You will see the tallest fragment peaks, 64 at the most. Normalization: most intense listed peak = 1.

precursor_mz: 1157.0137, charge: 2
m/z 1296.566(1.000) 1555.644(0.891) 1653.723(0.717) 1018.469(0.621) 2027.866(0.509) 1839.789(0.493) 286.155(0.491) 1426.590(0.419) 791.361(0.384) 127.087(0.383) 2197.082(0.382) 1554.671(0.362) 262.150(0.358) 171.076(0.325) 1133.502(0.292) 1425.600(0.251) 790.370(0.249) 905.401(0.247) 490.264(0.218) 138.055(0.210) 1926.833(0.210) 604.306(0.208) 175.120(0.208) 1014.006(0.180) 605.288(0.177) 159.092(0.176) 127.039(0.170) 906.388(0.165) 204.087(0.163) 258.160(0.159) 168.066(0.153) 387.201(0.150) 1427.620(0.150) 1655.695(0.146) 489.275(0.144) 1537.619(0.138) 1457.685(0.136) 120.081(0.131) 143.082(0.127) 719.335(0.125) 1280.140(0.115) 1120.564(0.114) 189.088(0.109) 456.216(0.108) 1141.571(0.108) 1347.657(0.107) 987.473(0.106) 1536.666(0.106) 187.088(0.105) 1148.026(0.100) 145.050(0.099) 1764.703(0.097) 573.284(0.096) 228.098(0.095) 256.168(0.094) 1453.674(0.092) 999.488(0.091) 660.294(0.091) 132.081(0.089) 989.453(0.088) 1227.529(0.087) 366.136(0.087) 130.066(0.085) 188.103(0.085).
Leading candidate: VWTSGQ[Deamidated]VEEYDLDADDINSR
Estimated confidence: high, 98%
PTMs: deamidation on Q6
Elemental formula: C98H145N25O40
Mass error: +2.1 ppm
Protein: Aquaporin-1 (AQP1, P29972)
Position in protein: 244-263
Observed mass: 2312.013 Da
Peak annotations:
- y1, 175.120
- y2, 262.150
- y4, 489.275
- y5, 604.306
- y6, 719.335
- y7, 790.370
- y8, 905.401
- y9, 1018.469
- y10, 1133.502
- y11, 1296.566
- y12, 1425.600
- y13, 1554.671
- y14, 1653.723
- y16, 1839.789
- y17, 1926.833
- y18, 2027.866
- b2, 286.155
- b3, 387.201
- b6, 660.294
- y13-H2O, 1536.666
- y13-NH3, 1537.619
- b4-H2O, 456.216
- a2, 258.160
- p-H2O²⁺, 1148.026
- int. TS-H2O, 171.076
- int. TS, 189.088
- Imm-W, 159.092

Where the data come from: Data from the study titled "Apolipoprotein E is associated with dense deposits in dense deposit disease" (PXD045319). Sample: Homo sapiens. Sample conditions: material: laser-microdissected glomeruli (FFPE kidney biopsy). Proteins were subjected to digestion with trypsin.